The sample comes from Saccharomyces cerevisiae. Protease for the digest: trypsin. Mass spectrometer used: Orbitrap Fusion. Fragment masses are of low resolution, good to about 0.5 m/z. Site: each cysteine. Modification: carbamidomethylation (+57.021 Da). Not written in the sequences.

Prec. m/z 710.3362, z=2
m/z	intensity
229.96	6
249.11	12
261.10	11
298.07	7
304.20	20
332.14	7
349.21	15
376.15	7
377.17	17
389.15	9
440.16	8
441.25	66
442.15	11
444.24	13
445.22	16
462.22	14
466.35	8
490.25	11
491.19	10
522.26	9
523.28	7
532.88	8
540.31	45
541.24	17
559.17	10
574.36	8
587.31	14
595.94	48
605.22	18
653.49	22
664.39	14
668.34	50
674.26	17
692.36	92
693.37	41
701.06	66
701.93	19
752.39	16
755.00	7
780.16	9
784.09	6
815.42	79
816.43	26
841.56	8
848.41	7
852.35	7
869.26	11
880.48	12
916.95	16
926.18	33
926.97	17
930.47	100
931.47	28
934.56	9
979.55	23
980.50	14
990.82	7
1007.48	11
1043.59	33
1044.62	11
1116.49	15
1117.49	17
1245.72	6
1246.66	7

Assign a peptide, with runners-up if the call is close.
GGDFLDFQVHER [almost certain]

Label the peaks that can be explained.
930.47	y7
815.42	y6
441.25	y3
701.06	precursor-H2O^2+
668.34	y5
595.94	y9^2+
540.31	y4
1043.59	y8
931.47	y7 iso1
816.43	y6 iso1
979.55	b9
653.49	y10^2+
304.20	y2
605.22	b6
377.17	b4
541.24	y4 iso1
752.39	b7
349.21	a4
1116.49	b10
587.31	b6-H2O
980.50	b9 iso1
462.22	a5
880.48	b8
442.15	y3 iso1
490.25	b5
1044.62	y8 iso1
522.26	y4-H2O or y8^2+
852.35	a8
1245.72	b11
229.96	b3

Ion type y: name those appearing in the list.
y2, y3, y4, y5, y6, y7, y8, y9 and y10.

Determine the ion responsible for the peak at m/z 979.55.
m/z 979.55, ion b9, the first 9 residues (GGDFLDFQV), charge 1+.

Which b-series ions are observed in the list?
b3, b4, b5, b6, b7, b8, b9, b10 and b11.